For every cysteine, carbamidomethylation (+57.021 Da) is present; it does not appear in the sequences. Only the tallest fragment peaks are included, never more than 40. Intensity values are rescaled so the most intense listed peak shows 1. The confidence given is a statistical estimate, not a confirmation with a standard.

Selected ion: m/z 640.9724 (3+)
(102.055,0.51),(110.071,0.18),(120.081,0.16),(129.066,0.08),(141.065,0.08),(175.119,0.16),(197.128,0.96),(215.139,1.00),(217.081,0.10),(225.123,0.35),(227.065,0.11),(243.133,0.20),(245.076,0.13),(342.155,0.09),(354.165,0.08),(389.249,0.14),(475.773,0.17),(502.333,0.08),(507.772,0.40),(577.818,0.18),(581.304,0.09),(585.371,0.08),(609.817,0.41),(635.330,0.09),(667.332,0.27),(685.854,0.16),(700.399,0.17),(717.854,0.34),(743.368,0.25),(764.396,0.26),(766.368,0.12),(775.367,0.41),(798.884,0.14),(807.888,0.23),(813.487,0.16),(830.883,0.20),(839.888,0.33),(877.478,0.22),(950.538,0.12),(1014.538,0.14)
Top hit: ELEDTDGFHIDM[Oxidation]ITLR - 0.99
Modifications: oxidation on M12 | Elemental formula: C82H129N21O30S | Monoisotopic mass: 1919.8935 Da | Precursor mass error: +1.0 ppm | Cleavages seen: 12 of 15 | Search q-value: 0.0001
Marked peaks: 102.06 is a1, 110.07 is immonium H, 120.08 is immonium F, 175.12 is y1, 215.14 is a2, 217.08 is int DT, 225.12 is b2-H2O, 227.07 is int ED-H2O, 243.13 is b2, 245.08 is int ED, 342.16 is int GFH, 354.17 is b3-H2O, 389.25 is y3, 475.77 is y8-CH4SO++, 502.33 is y4, 507.77 is y8++, 577.82 is y10-CH4SO++, 581.30 is y9++, 585.37 is y5-CH4SO, 609.82 is y10++, 635.33 is y11-CH4SO++, 667.33 is y11++, 685.85 is y12-CH4SO++, 700.40 is y6-CH4SO, 717.85 is y12++, 743.37 is y13-CH4SO++, 764.40 is y6, 766.37 is y13-H2O++, 775.37 is y13++, 807.89 is y14-CH4SO++, 830.88 is y14-H2O++, 839.89 is y14++, 877.48 is y7, 950.54 is y8-CH4SO, 1014.54 is y8

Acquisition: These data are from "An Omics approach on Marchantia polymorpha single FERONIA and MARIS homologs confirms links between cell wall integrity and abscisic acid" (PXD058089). Species sampled: Marchantia polymorpha. The sample: run type: fraction series; material: thallus with rhizoids; pooled conditions: Tak-1, Tak-2, Mpfer-1, Mpmri-1; extract: strong cation exchange fractionation; fraction: SCX fraction 7. Enzyme: trypsin. Spectra were recorded on Q Exactive Plus using HCD fragmentation.